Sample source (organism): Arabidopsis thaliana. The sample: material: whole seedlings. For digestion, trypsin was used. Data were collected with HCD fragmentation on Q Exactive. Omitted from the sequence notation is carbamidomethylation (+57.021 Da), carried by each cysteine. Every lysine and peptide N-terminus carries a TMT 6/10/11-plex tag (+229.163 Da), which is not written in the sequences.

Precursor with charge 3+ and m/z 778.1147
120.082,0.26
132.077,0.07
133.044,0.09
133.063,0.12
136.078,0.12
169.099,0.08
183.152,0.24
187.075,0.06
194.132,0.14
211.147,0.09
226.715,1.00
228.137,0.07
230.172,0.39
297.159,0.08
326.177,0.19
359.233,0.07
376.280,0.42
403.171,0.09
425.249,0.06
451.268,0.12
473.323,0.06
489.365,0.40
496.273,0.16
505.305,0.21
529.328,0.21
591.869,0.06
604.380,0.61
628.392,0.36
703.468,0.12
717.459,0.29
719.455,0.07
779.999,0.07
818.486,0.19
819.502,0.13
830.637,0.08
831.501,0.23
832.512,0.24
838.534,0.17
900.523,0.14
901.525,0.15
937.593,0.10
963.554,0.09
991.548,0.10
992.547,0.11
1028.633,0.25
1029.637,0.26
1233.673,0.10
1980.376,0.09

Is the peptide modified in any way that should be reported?
No.

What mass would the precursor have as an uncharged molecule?
2331.322 Da, where the mass equals 3 times (m/z − 1.00728).

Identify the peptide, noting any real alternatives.
AGFVLNCLEAPLDVDIK
Estimated probability: 0.99

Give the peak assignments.
120.082 is immonium F, 133.044 is immonium C(cam), 230.172 is tag ion, 326.177 is PLD internal, 376.280 is y1, 403.171 is CLE internal, 425.249 is PLDV internal, 489.365 is y2, 505.305 is b3, 604.380 is b4, 703.468 is y4, 717.459 is b5, 818.486 is y5, 819.502 is y5 M+1, 831.501 is b6, 832.512 is b6 M+1, 963.554 is a7, 991.548 is b7, 992.547 is b7 M+1, 1028.633 is y7, 1029.637 is y7 M+1, 1233.673 is b9

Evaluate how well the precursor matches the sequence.
The computed m/z is 778.1044; the error is therefore +13.2 ppm.

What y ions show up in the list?
y1, y2, y4, y5 and y7.

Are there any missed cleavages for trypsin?
No.